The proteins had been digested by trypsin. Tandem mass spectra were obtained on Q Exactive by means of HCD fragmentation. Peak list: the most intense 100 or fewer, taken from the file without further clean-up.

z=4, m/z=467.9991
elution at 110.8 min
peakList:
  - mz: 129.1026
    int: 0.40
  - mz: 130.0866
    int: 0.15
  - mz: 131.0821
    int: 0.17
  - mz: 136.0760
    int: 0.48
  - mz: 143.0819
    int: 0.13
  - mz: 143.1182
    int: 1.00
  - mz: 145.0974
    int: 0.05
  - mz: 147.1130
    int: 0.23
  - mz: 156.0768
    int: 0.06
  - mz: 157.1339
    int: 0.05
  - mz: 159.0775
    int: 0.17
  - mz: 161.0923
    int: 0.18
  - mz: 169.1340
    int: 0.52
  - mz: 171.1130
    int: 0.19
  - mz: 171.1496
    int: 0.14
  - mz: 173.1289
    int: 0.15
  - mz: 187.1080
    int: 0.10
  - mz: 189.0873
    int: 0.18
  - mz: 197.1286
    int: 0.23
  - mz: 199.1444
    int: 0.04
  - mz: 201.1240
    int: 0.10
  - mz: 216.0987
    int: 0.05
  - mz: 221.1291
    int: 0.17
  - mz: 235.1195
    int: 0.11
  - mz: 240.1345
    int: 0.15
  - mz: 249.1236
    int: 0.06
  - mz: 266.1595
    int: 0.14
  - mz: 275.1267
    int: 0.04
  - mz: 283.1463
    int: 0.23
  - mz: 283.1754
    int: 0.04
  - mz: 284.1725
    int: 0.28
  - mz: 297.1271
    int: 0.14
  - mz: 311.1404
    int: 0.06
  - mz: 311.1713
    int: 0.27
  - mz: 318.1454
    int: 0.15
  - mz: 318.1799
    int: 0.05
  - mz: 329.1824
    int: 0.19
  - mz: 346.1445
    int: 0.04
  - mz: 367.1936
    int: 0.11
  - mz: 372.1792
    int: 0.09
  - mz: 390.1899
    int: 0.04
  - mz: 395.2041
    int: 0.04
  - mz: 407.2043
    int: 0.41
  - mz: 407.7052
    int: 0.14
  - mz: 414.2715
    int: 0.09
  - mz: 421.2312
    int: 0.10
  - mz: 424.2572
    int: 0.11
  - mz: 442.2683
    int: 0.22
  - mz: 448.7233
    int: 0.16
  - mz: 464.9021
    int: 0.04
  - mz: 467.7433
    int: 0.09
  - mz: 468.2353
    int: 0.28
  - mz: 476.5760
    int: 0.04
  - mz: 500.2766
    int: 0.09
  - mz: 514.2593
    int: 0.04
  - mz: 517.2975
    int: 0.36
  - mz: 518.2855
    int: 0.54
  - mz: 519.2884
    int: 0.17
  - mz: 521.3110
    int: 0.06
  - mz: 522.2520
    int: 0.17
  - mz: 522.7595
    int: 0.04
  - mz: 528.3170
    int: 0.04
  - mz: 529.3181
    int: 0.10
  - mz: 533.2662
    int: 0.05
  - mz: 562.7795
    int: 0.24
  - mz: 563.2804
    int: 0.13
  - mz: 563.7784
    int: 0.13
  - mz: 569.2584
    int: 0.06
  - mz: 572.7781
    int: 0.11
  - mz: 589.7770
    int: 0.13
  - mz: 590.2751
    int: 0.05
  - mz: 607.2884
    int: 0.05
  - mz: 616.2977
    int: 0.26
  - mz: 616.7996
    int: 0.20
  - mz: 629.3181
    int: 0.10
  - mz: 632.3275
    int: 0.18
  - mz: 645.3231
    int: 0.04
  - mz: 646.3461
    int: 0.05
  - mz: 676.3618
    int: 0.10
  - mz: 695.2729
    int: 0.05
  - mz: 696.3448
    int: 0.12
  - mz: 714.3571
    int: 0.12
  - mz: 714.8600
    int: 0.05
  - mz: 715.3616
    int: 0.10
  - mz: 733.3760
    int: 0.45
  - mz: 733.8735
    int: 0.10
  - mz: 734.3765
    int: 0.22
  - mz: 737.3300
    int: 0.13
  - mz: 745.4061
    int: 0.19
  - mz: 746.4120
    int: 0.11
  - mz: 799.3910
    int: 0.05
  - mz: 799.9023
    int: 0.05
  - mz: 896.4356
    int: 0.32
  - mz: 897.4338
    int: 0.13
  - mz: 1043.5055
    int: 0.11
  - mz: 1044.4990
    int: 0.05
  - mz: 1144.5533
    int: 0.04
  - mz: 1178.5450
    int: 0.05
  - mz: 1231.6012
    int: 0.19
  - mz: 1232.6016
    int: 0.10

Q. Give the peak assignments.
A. y1 +K (147.11); y2 +H (284.17); y3 +H (421.23); y4 +P (518.29); y5 +Q (646.35); y6 +S (733.38); y6++ (367.19); y7 +Y (896.44); y7++ (448.72); y8 +F (1043.51); y8++ (522.25); y9 +T (1144.55); y9++ (572.78); y10 +S (1231.60); y10++ (616.30); y12++ +PV (714.36); y12+++ (476.58); b2 +GL (171.11); b4 +SA (329.18); b5 +I (442.27); y1-H2O (129.10); y1-NH3 (130.09); y2-H2O (266.16); y4-H2O (500.28); y5-NH3 (629.32); y10-H2O++ (607.29); b3-H2O (240.13); b4-H2O (311.17); b5-H2O (424.26); b6-H2O (521.31); a2 (143.12); a5 (414.27); int SA-CO (131.08); int SA (159.08); int ST-CO (161.09); int PV-CO (169.13); int LS-CO (173.13); int VS (187.11); int ST (189.09); int PV (197.13); int LS (201.12); int SQ (216.10); int TF-CO (221.13); int PH (235.12); int TF (249.12); int HH (275.13); int FY-CO (283.15); int FY (311.14); int PHH (372.18); Imm-Y (136.08); y4 isotope (519.29); y10++ isotope (616.80); y12++ isotope (714.86); y6 isotope (734.38); y7 isotope (897.43); y10 isotope (1232.60)

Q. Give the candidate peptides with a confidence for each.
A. GLSAIPVSTFYSQPHHK - confident